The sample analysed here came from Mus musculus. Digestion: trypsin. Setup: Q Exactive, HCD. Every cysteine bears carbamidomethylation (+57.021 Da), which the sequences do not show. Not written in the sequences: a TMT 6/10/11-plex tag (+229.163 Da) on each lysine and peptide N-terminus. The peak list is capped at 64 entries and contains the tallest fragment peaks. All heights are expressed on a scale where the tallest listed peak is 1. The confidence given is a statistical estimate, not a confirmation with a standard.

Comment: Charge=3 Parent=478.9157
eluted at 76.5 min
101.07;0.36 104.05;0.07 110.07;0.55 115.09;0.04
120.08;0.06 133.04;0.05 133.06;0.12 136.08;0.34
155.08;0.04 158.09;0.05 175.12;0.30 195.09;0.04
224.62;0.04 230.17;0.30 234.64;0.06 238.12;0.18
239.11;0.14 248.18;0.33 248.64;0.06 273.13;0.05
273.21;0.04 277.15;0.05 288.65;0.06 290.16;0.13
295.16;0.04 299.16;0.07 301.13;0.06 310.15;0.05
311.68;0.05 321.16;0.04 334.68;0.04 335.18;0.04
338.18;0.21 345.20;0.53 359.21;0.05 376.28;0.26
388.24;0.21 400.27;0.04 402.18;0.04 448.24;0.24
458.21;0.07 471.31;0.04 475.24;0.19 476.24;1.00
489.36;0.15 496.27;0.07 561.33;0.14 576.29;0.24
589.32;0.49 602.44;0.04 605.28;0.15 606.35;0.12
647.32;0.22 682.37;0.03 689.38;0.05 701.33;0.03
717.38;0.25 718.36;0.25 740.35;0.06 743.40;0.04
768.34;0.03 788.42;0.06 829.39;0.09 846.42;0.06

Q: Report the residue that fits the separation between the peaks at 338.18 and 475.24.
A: With a residue mass of 137.06, histidine (H) matches the gap of 137.06.

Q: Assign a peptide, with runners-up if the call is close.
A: {"DMLQAATHYR": "99%"}

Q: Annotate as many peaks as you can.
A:
101.07: Q immonium
104.05: M immonium
110.07: H immonium
136.08: Y immonium
158.09: y1-NH3
175.12: y1
230.17: intact tag
238.12: y3²⁺
239.11: internal TH
273.13: internal HY-CO
288.65: y4²⁺
301.13: internal HY
310.15: internal ATH
321.16: y2-NH3
338.18: y2
345.20: b1
402.18: internal THY
448.24: a2
458.21: y3-NH3
475.24: y3
476.24: b2
561.33: a3
576.29: y4
589.32: b3
647.32: y5
689.38: a4
701.33: y6-NH3
717.38: b4
718.36: y6
788.42: b5
829.39: y7-NH3
846.42: y7

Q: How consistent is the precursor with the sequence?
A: The expected m/z is 478.9169, making the error -2.5 ppm.